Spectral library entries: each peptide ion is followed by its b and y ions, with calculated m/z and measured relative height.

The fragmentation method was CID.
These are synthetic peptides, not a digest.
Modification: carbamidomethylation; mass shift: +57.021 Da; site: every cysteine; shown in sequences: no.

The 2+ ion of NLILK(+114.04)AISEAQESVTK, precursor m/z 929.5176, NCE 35
341.218 23 b3
347.229 3 y3
434.261 14 y4
454.302 8 b4
563.304 10 y5
691.362 15 y6
696.440 19 b5
702.870 15 y12++
712.891 2 b12++
756.407 3 b13++
759.412 29 y13++
762.399 38 y7
767.477 16 b6
815.954 28 y14++
856.465 3 b15++
872.496 20 y15++
880.561 40 b7
891.442 31 y8
967.594 9 b8
978.474 100 y9
1091.558 50 y10
1096.636 14 b9
1162.595 84 y11
1167.673 10 b10
1295.732 7 b11
1404.733 29 y12
1424.774 11 b12
1511.806 3 b13
1517.817 22 y13
1610.875 7 b14
1630.901 2 y14
1711.922 3 b15

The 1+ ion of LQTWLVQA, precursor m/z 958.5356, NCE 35
317.182 2 y3
430.266 2 y4
529.277 4 b4
616.345 6 y5
642.361 30 b5
717.393 18 y6
741.429 100 b6
869.488 76 b7

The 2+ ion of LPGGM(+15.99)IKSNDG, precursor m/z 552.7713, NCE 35
211.144 3 b2
392.141 3 y4
457.742 3 b9++
472.222 4 b5
496.229 100 y10++
515.255 21 b10++
585.307 6 b6
633.320 3 y6
713.401 4 b7
837.377 2 y8
894.399 11 y9
914.476 1 b9
991.451 3 y10

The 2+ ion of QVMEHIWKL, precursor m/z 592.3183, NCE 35
228.134 5 b2
260.197 13 y2
369.684 2 b6++
413.235 2 y6++
446.276 17 y3
462.723 12 b7++
478.755 32 y7++
488.217 5 b4
526.771 100 b8++
528.289 8 y8++
559.360 8 y4
625.276 2 b5
696.419 10 y5
738.360 10 b6
825.462 3 y6
924.440 28 b7
956.502 15 y7
1052.535 3 b8

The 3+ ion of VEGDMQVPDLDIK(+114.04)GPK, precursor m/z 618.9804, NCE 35
229.118 11 b2
244.166 1 y2
301.187 4 y3
401.167 3 b4
442.764 6 y7++
500.277 2 y8++
532.207 4 b5
543.325 6 y4
548.803 68 y9++
598.338 10 y10++
656.409 3 y5
660.266 13 b6
662.367 3 y11++
727.887 8 y12++
759.334 14 b7
771.436 6 y6
777.877 2 b13++
785.401 5 y13++
806.388 9 b14++
813.911 100 y14++
854.914 3 b15++
856.387 1 b8
878.433 26 y15++
884.520 2 y7
971.414 3 b9
999.547 1 y8
1096.600 28 y9
1195.668 1 y10

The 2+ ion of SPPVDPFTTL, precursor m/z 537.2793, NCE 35
233.150 38 y2
334.197 12 y3
381.213 44 b4
481.266 56 y4
496.240 97 b5
578.318 100 y5
693.345 34 y6
740.361 19 b7
841.409 47 b8
942.457 50 b9

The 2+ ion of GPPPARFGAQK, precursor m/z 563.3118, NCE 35
252.134 7 b3
275.171 1 y2
346.208 2 y3
349.187 4 b4
353.703 11 y6++
403.230 4 y4
420.224 1 b5
426.230 9 b9++
437.748 2 y8++
486.275 60 y9++
490.259 8 b10++
534.801 13 y10++
550.298 5 y5
576.325 7 b6
706.399 2 y6
723.394 5 b7
777.437 2 y7
780.415 4 b8
851.452 15 b9
874.489 58 y8
971.542 100 y9
979.511 21 b10

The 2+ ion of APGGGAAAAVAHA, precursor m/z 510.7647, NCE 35
169.097 4 b2
226.119 3 b3
227.114 7 y2
283.140 5 b4
298.151 10 y3
340.162 8 b5
341.188 4 y8++
369.698 18 y9++
397.219 12 y4
398.209 10 y10++
411.199 22 b6
426.720 8 y11++
466.241 76 b12++
468.257 16 y5
475.246 100 y12++
482.236 32 b7
539.294 18 y6
553.273 7 b8
610.331 22 y7
624.310 5 b9
681.368 8 y8
723.378 10 b10
738.389 7 y9
794.416 27 b11
795.411 10 y10
852.432 28 y11

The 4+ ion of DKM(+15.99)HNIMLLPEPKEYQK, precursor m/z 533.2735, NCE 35
244.129 4 b2
264.615 3 b4++
275.171 1 y2
321.637 13 b5++
340.178 6 y8+++
348.190 1 y5++
371.525 4 b9+++
378.179 28 b6++
391.165 3 b3
396.716 93 y6++
403.875 3 b10+++
415.568 1 y10+++
438.235 7 y3
443.699 13 b7++
446.890 7 b11+++
459.248 6 y11+++
461.237 4 y7++
479.241 4 b12+++
496.943 7 y12+++
500.241 21 b8++
509.764 65 y8++
521.939 22 b13+++
528.224 6 b4
556.783 24 b9++
566.306 24 y9++
567.277 12 y4
580.643 4 y14+++
605.310 16 b10++
619.308 6 b15+++
622.848 66 y10++
629.655 18 y15+++
642.266 15 b5
661.994 10 b16+++
669.831 31 b11++
672.353 7 y16+++
688.368 100 y11++
695.372 1 y5
718.357 3 b12++
744.910 18 y12++
755.350 6 b6
792.425 16 y6
801.932 6 y13++
886.391 3 b7
999.475 3 b8
1018.520 16 y8
1112.559 4 b9

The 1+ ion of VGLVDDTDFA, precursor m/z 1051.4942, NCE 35
369.250 4 b4
484.277 8 b5
599.304 18 b6
683.252 9 y6
700.351 16 b7
782.320 10 y7
815.378 91 b8
895.404 8 y8
952.426 9 y9
962.447 100 b9

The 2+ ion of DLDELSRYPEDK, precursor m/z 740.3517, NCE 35
229.118 5 b2
262.140 20 y2
344.145 10 b3
391.182 7 y3
404.203 2 y6++
447.719 2 y7++
473.188 15 b4
488.235 41 y4
496.738 7 b8++
504.261 15 y8++
545.264 2 b9++
568.783 49 y9++
586.272 15 b5
609.786 10 b10++
626.296 85 y10++
651.298 29 y5
667.299 10 b11++
673.304 12 b6
682.838 100 y11++
807.400 22 y6
829.405 41 b7
894.432 54 y7
992.468 68 b8
1007.516 29 y8
1089.521 7 b9
1136.558 7 y9
1218.564 80 b10
1251.585 20 y10
1333.591 44 b11

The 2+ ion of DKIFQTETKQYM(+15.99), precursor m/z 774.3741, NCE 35
244.129 12 b2
329.117 32 y2
357.213 41 b3
457.175 9 y3
458.708 6 y7++
482.243 6 b8++
504.282 32 b4
522.737 6 y8++
546.290 3 b9++
585.270 32 y4
610.320 32 b10++
632.340 35 b5
652.813 15 y10++
686.318 76 y5
691.851 94 b11++
716.861 91 y11++
733.388 65 b6
815.360 38 y6
862.430 32 b7
916.408 97 y7
963.478 26 b8
1044.467 38 y8
1091.573 41 b9
1191.535 100 y9
1219.632 38 b10
1304.619 26 y10
1382.695 18 b11